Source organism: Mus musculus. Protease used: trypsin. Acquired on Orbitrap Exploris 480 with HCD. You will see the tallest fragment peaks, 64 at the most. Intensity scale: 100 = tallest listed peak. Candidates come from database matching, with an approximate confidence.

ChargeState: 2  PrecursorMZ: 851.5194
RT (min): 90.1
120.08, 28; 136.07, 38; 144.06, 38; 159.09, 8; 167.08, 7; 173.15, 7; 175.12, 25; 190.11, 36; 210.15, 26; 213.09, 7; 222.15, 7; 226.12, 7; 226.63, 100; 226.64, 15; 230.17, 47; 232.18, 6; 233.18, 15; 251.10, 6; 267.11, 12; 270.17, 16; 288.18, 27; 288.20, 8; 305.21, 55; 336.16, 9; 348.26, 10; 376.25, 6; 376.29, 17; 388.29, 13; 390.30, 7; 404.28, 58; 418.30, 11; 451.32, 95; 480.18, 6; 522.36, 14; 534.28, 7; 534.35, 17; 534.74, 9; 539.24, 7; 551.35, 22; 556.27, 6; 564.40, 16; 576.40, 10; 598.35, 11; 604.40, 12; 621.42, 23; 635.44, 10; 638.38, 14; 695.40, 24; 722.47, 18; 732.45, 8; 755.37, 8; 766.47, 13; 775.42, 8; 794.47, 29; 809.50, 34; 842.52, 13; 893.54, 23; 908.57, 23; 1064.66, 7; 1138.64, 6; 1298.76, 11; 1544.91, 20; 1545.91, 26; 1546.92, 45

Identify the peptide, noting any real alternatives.
(tmtpro)-VFSGVVSTGLK(tmtpro) (99%)

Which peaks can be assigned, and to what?
- y1, 451.32
- y2, 564.40
- y3, 621.42
- y4, 722.47
- y5, 809.50
- y6, 908.57
- y8, 1064.66
- y10, 1298.76
- b1, 404.28
- b2, 551.35
- b3, 638.38
- b4, 695.40
- b5, 794.47
- b6, 893.54
- b9, 1138.64
- y3-17, 604.40
- a1, 376.29
- a5, 766.47
- p-18^2, 842.52
- Imm-F, 120.08
- intact tag, 305.21

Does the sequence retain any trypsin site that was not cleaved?
It has none.